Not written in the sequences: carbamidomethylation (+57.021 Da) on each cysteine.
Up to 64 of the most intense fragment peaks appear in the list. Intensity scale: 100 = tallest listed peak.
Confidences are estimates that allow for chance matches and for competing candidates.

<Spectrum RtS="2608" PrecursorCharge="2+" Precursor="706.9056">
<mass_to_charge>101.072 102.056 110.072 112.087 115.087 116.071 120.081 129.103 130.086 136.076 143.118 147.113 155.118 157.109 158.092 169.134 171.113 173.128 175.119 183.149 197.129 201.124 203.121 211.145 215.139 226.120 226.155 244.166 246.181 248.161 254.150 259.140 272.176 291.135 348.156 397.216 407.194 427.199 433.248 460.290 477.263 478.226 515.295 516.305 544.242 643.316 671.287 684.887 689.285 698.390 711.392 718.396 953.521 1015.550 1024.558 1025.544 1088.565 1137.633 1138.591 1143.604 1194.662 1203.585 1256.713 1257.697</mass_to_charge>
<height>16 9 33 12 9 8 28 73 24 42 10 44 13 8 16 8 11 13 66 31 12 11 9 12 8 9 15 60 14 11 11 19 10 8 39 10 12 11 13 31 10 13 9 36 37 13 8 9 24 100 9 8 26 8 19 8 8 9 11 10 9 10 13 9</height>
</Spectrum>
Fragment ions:
p-NH3²⁺	698.390
y1	175.119
y4	460.290
b8	953.521
y2-NH3	259.140
b9	1024.558
y1-NH3	158.092
Q immonium	101.072
R-NH3 immonium	112.087
b8²⁺	477.263
E immonium	102.056
b10	1137.633
b6	711.392
y1-H2O	157.109
y9	1015.550
Peptide: RLQGQQLEALTR (very high)
PTMs: none
Chemical formula: C59H105N21O19
Precursor mass error: +5.0 ppm
Explained intensity: 29%
Protein: Pleckstrin homology-like domain family B member 3 (PHLDB3, Q6NSJ2)
Protein positions: 100-111
Taxon: Homo sapiens
Stretches of unproven order: R1-Q3, G4-Q6, L7-E8

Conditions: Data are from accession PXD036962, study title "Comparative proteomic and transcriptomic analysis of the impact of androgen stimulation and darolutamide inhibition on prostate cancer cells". This sample is of Homo sapiens origin. Conditions of this sample: strain: VCaP; material: prostate cancer cell line. The peptides result from digestion with trypsin. Acquisition details: instrument Q Exactive Plus, fragmentation HCD.